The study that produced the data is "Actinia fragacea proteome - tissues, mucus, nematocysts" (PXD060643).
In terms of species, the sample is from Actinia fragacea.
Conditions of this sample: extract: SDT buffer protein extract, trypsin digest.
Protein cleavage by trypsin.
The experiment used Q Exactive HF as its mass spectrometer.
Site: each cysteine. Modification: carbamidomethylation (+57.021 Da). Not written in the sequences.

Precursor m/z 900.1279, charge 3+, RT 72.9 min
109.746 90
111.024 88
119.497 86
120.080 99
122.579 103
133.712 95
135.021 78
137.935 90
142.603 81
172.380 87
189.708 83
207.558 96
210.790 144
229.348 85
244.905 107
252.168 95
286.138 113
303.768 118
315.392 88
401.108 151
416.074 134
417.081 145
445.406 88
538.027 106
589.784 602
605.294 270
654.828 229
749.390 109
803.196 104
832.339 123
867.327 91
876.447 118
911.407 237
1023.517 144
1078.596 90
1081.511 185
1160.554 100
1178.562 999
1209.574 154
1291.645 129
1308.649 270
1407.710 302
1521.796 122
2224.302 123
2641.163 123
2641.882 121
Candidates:
- LGDVFPVGHTADVVIPGLDNYGDLSK (90%)
Elemental formula: C122H188N30O39 | Calculated monoisotopic mass: 2697.3650 Da | Matched intensity: 53% | Bond coverage: 8 of 25 | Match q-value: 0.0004 | Measured neutral mass: 2697.362 Da | Order taken from the database: L1-D3, V4-T10, A11-D12, G17-L18, D19-K26
Fragment assignments:
  911.41 y8
  1081.51 y10
  1178.56 y11
  589.78 y11^2
  1291.65 y12
  286.14 b3
  1023.52 b10
  1209.57 b12
  605.29 b12^2
  1308.65 b13
  654.83 b13^2
  1407.71 b14
  1160.55 y11-H2O
  120.08 F immonium